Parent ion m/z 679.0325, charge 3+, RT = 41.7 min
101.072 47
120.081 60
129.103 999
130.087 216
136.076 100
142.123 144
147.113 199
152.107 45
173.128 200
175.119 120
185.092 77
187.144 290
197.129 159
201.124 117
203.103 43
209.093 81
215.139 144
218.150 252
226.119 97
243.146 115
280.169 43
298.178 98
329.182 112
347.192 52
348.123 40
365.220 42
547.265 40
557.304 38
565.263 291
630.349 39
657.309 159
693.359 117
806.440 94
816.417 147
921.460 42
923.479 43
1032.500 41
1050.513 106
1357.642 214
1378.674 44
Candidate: LTTVNKNTIEDLKSMEAK, probability 99%
Modifications: none
Monoisotopic mass: 2034.0667 Da
Mass error: +4.4 ppm
Protein: Selenium metabolism protein YedF (yedF, A0A0B7GUF4)
Position in protein: 134-151
Measured neutral mass: 2034.076 Da
Matched peaks:
101.072 47 n/a
120.081 60 n/a
129.103 999 y1-H2O
130.087 216 y1-NH3
136.076 100 n/a
142.123 144 n/a
147.113 199 y1
152.107 45 n/a
173.128 200 n/a
175.119 120 n/a
185.092 77 internal-TT-H2O
187.144 290 a2
197.129 159 b2-H2O
201.124 117 y2-NH3
203.103 43 internal-TT
209.093 81 n/a
215.139 144 b2
218.150 252 y2
226.119 97 n/a
243.146 115 internal-NK
280.169 43 n/a
298.178 98 b3-H2O
329.182 112 y3-H2O
347.192 52 y3
348.123 40 internal-SME
365.220 42 n/a
547.265 40 n/a
557.304 38 n/a
565.263 291 y5
630.349 39 n/a
657.309 159 n/a
693.359 117 y6
806.440 94 y7
816.417 147 n/a
921.460 42 y8
923.479 43 n/a
1032.500 41 y9-H2O
1050.513 106 y9
1357.642 214 n/a
1378.674 44 y12

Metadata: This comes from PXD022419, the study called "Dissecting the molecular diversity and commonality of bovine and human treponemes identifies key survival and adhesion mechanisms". The sample: material: cell pellet. The sample was digested using trypsin. Instrument: Q Exactive.